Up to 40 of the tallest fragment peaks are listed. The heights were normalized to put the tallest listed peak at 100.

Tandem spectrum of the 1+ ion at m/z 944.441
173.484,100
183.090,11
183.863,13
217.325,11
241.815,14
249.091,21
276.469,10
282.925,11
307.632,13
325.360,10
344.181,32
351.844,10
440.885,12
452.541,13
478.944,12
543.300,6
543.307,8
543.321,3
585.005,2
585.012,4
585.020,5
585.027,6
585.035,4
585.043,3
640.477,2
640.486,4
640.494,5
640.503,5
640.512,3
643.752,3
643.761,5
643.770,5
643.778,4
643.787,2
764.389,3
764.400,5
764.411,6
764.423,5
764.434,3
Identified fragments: 249.091: b(2) | 344.181: y(3)
Matches: {"TM[Oxidation]PSPAPEV": "90%"}
Elemental formula: C40H65N9O15S
Taxon: Homo sapiens
Measured neutral mass: 943.434 Da
Order not fixed by the main ion series: T1-M2, P3-A6, P7-V9

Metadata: The analysed material came from Homo sapiens. The samples were not digested with a protease. Acquisition instrument: Orbitrap Fusion.